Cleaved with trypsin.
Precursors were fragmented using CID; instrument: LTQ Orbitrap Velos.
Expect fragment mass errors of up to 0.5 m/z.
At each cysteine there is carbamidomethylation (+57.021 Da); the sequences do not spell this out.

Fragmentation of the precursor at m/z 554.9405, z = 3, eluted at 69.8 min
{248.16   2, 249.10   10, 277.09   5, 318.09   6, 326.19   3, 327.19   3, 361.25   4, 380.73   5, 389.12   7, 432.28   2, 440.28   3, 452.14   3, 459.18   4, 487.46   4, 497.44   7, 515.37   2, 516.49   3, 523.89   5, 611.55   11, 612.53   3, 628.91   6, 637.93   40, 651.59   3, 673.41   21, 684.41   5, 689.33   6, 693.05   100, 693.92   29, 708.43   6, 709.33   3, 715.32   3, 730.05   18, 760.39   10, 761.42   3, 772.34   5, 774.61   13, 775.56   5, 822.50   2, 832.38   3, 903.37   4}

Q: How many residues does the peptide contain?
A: The peptide is 16 residues long.

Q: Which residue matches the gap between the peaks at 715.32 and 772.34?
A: Subtraction gives 57.02, which matches the residue mass of glycine (G) (57.02).

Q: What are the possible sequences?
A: GFLAPNDGMAEQAITK
Confidence in the match: 90%

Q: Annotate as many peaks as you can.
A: 637.93 [y12++], 673.41 [y13++], 730.05 [y14++], 760.39 [y7], 389.12 [b4], 689.33 [y6], 708.43 [b14++], 318.09 [b3], 380.73 [y7++], 772.34 [b8], 361.25 [y3], 903.37 [b9], 452.14 [b9++], 715.32 [b7], 761.42 [y7 M+1], 432.28 [y4], 248.16 [y2]

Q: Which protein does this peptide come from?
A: 46 kDa surface antigen (p46, P0C0J7, Mesomycoplasma hyopneumoniae), residues 289 to 304.

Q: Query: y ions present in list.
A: y2, y3, y4, y6, y7, y12, y13 and y14.

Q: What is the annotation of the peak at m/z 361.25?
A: m/z 361.25 is identified as y3, representing the last 3 residues (ITK), charge 1+.

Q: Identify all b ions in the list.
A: b3, b4, b7, b8, b9 and b14.